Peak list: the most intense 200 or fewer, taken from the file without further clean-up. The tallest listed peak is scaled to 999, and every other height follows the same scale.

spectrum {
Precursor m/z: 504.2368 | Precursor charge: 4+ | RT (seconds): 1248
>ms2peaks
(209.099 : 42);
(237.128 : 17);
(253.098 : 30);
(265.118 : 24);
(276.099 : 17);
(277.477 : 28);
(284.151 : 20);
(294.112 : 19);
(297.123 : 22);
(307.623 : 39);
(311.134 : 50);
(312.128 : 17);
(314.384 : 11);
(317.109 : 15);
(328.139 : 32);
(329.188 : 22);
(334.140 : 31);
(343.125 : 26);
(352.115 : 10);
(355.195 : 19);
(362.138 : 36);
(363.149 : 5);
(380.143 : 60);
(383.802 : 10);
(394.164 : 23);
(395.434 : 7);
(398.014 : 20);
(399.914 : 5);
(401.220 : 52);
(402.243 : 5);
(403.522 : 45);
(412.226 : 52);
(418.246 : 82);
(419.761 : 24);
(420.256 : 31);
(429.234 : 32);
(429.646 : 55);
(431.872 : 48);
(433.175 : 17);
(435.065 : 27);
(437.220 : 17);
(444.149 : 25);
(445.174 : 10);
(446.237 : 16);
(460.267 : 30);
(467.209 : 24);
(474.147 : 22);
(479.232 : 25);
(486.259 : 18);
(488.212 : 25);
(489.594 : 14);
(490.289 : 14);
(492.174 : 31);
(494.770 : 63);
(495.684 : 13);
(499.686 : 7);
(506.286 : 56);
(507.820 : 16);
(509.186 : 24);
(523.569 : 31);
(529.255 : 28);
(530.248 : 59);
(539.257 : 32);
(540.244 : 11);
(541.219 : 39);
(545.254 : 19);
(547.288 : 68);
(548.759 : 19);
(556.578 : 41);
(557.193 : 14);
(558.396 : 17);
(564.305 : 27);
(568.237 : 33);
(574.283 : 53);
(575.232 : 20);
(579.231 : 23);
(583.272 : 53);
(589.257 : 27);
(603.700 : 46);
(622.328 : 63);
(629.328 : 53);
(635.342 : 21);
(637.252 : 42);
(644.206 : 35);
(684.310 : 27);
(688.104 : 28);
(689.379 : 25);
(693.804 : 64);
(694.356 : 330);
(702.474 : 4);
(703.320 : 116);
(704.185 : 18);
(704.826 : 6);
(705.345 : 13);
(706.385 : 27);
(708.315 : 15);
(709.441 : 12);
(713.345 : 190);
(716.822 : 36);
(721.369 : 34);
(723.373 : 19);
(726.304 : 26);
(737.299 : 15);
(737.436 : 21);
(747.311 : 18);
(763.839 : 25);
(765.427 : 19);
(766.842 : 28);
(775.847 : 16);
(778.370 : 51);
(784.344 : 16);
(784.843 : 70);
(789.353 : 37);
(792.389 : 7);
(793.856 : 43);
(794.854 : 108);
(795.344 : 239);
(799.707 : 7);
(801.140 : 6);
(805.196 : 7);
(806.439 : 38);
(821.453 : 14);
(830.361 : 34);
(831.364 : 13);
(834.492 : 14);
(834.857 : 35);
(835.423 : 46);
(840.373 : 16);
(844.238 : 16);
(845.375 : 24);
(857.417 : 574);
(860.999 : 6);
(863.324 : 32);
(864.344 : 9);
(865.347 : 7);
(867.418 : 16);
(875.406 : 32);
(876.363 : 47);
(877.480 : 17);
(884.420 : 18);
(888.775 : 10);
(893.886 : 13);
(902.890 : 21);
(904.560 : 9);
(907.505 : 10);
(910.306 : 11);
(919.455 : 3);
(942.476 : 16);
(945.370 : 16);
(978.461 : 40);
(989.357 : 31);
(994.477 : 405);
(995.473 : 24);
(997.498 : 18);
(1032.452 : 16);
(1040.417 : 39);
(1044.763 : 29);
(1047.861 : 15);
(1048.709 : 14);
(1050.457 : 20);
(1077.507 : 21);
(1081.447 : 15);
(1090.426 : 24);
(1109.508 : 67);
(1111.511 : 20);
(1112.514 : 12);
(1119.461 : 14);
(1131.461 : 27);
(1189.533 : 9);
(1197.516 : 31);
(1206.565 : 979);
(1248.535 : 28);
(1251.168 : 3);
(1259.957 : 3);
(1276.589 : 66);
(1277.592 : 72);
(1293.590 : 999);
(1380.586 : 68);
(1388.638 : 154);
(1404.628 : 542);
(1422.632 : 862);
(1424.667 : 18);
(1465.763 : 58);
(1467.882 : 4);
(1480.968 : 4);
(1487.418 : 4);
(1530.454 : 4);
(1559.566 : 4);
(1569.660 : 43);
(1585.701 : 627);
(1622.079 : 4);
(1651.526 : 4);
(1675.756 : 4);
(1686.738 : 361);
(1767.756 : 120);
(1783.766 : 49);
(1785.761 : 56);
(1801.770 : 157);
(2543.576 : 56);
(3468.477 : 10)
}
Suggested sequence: LVDTYESPDHYFEKDR (prob. 0.99)
PTMs: none | Calculated mass: 2012.9116 Da | Precursor error: +3.2 ppm | Share of listed intensity explained: 56% | Bonds covered: 12 of 15 | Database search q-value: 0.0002 | Measured neutral mass: 2012.918 Da
Explained peaks:
- 418.246: y3
- 547.288: y4
- 694.356: y5
- 857.417: y6
- 994.477: y7
- 1109.508: y8
- 1206.565: y9
- 1293.590: y10
- 431.872: y10+++
- 1422.632: y11
- 1585.701: y12
- 1686.738: y13
- 1801.770: y14
- 429.234: b4
- 401.220: y3-NH3
- 1189.533: y9-NH3
- 1404.628: y11-H2O
- 784.344: y12-H2O++
- 784.843: y12-NH3++
- 1783.766: y14-H2O
- 574.283: b5-H2O
- 265.118: internal TY
- 394.164: internal TYE
- 995.473: y7 isotope

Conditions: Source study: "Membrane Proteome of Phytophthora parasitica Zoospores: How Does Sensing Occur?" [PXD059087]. Sample origin: Phytophthora nicotianae. Sample conditions: material: zoospore flagella membrane fraction; time: zoospore stage; medium: V8 liquid medium, then 2% water agar for 7 days, zoospores released in water; extract: membrane-enriched (Mem-PER), SDS-PAGE gel band in-gel tryptic digest. Enzyme: trypsin. The measurements were made on timsTOF Pro.